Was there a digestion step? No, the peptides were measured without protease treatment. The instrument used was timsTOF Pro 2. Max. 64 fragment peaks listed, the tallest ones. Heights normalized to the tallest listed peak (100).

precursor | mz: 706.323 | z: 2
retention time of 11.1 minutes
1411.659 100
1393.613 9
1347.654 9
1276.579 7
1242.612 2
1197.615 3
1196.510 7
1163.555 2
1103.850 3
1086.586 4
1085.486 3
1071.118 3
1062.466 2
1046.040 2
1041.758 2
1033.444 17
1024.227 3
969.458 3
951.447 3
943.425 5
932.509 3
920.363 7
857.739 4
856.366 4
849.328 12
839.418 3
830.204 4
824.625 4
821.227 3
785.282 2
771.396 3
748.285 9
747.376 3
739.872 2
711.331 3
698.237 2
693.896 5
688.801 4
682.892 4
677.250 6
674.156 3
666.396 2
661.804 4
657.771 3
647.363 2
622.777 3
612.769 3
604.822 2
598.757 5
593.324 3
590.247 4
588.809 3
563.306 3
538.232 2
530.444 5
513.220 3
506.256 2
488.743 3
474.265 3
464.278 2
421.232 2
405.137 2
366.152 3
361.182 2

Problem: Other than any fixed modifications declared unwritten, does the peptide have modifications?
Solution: Yes, oxidation on M10.

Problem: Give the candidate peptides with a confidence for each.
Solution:
* SKYLATASTM(ox)DHA (confident, 99%)

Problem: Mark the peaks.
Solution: 361.182: b3-H2O, 474.265: b4-H2O, 563.306: b5, 598.757: y11++, 661.804: b12++, 677.250: y6, 748.285: y7, 849.328: y8, 856.366: y9-CH4SO, 920.363: y9, 969.458: y10-CH4SO, 1033.444: y10, 1196.510: y11

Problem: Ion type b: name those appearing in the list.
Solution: b5 and b12.